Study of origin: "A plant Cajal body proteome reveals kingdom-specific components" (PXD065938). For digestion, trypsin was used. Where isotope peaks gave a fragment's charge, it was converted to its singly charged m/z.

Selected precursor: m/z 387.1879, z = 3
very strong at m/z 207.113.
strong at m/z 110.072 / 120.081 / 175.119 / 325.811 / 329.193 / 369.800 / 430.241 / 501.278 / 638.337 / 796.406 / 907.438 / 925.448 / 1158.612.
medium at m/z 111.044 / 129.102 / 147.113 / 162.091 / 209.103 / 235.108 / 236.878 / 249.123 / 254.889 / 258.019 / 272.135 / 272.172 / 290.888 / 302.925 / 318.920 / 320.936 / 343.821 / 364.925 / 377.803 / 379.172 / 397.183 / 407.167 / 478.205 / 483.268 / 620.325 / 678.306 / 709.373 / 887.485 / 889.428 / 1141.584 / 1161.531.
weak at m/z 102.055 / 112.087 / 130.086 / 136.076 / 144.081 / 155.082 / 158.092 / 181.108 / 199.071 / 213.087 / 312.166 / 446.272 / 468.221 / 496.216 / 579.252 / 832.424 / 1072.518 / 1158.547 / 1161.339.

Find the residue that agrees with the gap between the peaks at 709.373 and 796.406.
Delta = 87.033; match: serine (S) (residue mass 87.032).

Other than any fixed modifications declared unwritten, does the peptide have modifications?
No modifications to list.

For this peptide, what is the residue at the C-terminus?
R, arginine.

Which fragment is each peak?
102.055 immonium E | 110.072 immonium H | 112.087 immonium R-NH3 | 120.081 immonium F | 155.082 int PG | 158.092 y1-NH3+ | 175.119 y1+ | 181.108 int AH-CO | 207.113 a2+ | 209.103 int AH | 235.108 b2+ | 312.166 y3-NH3+ | 329.193 y3+ | 430.241 y4+ | 483.268 y5-H2O+ | 501.278 y5+ | 620.325 y6-H2O+ | 638.337 y6+ | 709.373 y7+ | 796.406 y8+ | 907.438 y9-H2O+ | 925.448 y9+ | 1072.518 y10+

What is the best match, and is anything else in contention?
SFESAHATPGR 0.99

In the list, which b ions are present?
b2.

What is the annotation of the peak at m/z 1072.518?
The ion observed at m/z 1072.518 is y10+. It represents the last 10 residues (FESAHATPGR), charge 1+.